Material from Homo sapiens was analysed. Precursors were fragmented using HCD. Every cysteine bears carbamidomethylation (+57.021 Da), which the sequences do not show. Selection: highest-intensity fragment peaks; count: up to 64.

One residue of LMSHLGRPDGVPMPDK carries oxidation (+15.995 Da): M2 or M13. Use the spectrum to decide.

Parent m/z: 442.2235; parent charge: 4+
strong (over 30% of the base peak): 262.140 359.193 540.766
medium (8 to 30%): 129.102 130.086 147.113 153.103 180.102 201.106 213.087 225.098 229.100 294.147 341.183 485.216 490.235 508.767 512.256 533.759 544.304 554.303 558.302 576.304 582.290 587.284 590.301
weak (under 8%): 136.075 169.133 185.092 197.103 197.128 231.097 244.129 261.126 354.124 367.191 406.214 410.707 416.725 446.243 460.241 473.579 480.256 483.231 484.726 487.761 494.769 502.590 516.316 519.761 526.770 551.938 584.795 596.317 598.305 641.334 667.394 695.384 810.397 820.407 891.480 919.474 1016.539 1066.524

The modification is placed on M2, which gives LM(ox)SHLGRPDGVPMPDK. With the modification on M2 there is a fit to y4 at 490.235, b10²⁺ at 540.766 and b11²⁺ at 590.301; with it on M13 there is not.

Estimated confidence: 0.99
Fragment assignments: y3 = 359.193, b10²⁺ = 540.766, y2 = 262.140, y1 = 147.113, b11²⁺ = 590.301, y3²⁺ = 180.102, int. PD = 213.087, y1-NH3 = 130.086, y1-H2O = 129.102, int. PM-CO = 201.106, y4 = 490.235, y5 = 587.284, b9²⁺ = 512.256, y5²⁺ = 294.147, int. PM = 229.100, y3-H2O = 341.183, b4 = 485.216, int. SH = 225.098, int. PD-CO = 185.092, y11²⁺ = 584.795, y12²⁺ = 641.334, b7²⁺ = 406.214, b2-CH4SO = 197.128, y13³⁺ = 473.579, y2-H2O = 244.129, y14³⁺ = 502.590, int. SH-CO = 197.103, b2 = 261.126, b5 = 598.305